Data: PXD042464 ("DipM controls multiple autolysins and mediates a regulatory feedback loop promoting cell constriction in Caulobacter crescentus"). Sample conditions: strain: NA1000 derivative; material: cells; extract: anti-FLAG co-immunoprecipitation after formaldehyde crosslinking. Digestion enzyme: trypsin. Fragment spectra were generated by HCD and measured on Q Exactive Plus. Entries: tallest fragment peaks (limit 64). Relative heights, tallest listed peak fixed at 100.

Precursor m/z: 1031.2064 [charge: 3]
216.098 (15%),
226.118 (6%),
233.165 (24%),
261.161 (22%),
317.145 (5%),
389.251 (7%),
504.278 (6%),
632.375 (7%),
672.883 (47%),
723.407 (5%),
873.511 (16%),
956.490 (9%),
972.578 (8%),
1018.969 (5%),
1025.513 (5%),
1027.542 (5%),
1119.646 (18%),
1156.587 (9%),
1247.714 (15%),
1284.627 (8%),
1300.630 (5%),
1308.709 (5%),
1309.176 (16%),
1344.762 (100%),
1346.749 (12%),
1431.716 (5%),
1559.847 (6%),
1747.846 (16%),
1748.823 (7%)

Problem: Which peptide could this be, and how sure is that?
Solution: {"FLSQPFHVAEQFTNTPGAFVQLKDTIR": "near certain"}

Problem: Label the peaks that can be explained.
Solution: int(SQ) at 216.098, int(QP) at 226.118, a2 at 233.165, b2 at 261.161, int(TNT) at 317.145, y3 at 389.251, y4 at 504.278, y5 at 632.375, y12++ at 672.883, y13++ at 723.407, y7 at 873.511, b8 at 956.490, y8 at 972.578, precursor-NH3+++ at 1025.513, b9 at 1027.542, y9 at 1119.646, b10 at 1156.587, y11 at 1247.714, b11 at 1284.627, y12 at 1344.762, b12 at 1431.716, y14 at 1559.847, b15 at 1747.846

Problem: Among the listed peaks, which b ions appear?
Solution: b2, b8, b9, b10, b11, b12 and b15.

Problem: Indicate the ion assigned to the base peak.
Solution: The ion y12 accounts for m/z 1344.762: the last 12 residues (PGAFVQLKDTIR), charge 1+.